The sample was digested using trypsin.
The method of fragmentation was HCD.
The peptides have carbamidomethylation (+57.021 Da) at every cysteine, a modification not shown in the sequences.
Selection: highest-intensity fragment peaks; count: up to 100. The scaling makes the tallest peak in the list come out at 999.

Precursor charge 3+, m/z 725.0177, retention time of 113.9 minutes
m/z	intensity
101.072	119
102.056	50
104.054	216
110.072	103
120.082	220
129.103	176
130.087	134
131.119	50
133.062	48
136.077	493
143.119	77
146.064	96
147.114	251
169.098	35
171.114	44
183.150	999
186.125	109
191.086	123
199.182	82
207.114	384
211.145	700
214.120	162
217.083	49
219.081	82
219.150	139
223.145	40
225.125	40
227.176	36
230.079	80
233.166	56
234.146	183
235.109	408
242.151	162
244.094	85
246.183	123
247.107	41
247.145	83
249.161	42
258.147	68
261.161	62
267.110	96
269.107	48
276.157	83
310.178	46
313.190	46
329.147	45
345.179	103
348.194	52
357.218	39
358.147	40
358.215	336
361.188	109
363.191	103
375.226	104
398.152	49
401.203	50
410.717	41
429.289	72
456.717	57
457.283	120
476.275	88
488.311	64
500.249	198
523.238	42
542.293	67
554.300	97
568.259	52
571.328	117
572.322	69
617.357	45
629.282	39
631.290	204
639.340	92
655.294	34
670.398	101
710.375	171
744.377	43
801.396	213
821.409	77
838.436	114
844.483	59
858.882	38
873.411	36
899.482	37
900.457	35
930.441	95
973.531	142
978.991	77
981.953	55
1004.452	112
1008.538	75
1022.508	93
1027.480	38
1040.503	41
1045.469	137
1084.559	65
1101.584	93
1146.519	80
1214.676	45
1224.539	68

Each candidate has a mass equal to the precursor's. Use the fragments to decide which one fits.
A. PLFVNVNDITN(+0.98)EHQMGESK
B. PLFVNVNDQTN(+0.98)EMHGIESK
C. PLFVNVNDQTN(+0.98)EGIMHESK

C, that is, PLFVNVNDQTN(+0.98)EGIMHESK. Matched ions (b and y): 10 for A, 17 for B and 19 for C.

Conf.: 99%
Annotated peaks: 147.11 y1, 234.15 y2, 363.19 y3, 500.25 y4, 631.29 y5, 744.38 y6, 801.40 y7, 401.20 y7++, 930.44 y8, 1045.47 y9, 523.24 y9++, 1146.52 y10, 858.88 y15++, 981.95 y17++, 211.15 b2, 358.22 b3, 457.28 b4, 571.33 b5, 670.40 b6, 129.10 y1-H2O, 130.09 y1-NH3, 345.18 y3-H2O, 456.72 y8-H2O++, 629.28 y11-NH3++, 554.30 b5-NH3, 183.15 a2, 429.29 a4, 143.12 internal GI-CO, 171.11 internal GI, 186.13 internal VN-CO, 214.12 internal VN, 217.08 internal TN(+0.98), 219.15 internal FV-CO, 230.08 internal ND, 233.17 internal LF-CO, 244.09 internal DQ, 247.15 internal FV, 261.16 internal LF, 267.11 internal HE, 269.11 internal MH, 313.19 internal VNV, 329.15 internal VND, 361.19 internal FVN, 398.15 internal MHE, 101.07 Imm-Q, 102.06 Imm-E, 104.05 Imm-M, 110.07 Imm-H, 120.08 Imm-F